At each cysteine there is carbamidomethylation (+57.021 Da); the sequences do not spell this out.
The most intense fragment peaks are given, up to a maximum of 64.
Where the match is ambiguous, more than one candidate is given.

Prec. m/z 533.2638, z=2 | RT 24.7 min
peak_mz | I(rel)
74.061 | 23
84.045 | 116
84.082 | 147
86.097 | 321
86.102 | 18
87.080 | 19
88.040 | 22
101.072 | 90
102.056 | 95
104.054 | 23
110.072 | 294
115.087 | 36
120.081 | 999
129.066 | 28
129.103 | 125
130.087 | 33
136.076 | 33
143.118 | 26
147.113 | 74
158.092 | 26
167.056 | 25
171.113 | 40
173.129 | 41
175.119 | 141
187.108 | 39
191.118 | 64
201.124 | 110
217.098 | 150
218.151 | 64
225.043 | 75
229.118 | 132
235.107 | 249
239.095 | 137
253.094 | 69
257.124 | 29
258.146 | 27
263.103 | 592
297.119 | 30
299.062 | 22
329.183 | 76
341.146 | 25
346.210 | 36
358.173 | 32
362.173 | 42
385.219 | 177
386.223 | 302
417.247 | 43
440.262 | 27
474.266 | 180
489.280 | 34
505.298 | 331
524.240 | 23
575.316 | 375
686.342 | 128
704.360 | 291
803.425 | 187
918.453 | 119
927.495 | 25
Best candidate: FDVETGAQAK, 99%
Mods: none
Molecular formula: C46H72N12O17
Error: -0.7 ppm
Matched intensity: 63%
Backbone bonds with an ion: 9 of 9
Protein: 1-deoxy-D-xylulose-5-phosphate synthase (dxs, A1AZ20)
Taxon: Paracoccus denitrificans
Order not fixed by the main ion series: none
Peak annotations:
* 120.08 = Imm-F
* 263.10 = b2
* 575.32 = y6
* 704.36 = y7
* 235.11 = a2
* 803.43 = y8
* 474.27 = y5
* 84.08 = Imm-K-NH3
* 229.12 = internal-VE
* 686.34 = y7-H2O
* 129.10 = y1-H2O
* 918.45 = y9
* 84.05 = Imm-E-H2O
* 201.12 = y2-NH3
* 102.06 = Imm-E
* 101.07 = Imm-Q
* 329.18 = y3-NH3
* 147.11 = y1
* 218.15 = y2
* 417.25 = y4
* 362.17 = b3
* 346.21 = y3
* 130.09 = y1-NH3
* 358.17 = internal-TGAQ
* 257.12 = internal-GAQ
* 129.07 = internal-GA
* 74.06 = Imm-T
* 88.04 = Imm-D

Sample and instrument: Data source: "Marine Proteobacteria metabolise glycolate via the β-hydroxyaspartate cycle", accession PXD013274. Organism(s): Paracoccus denitrificans PD1222. The proteins underwent trypsin digestion. The measurements were made on Q Exactive.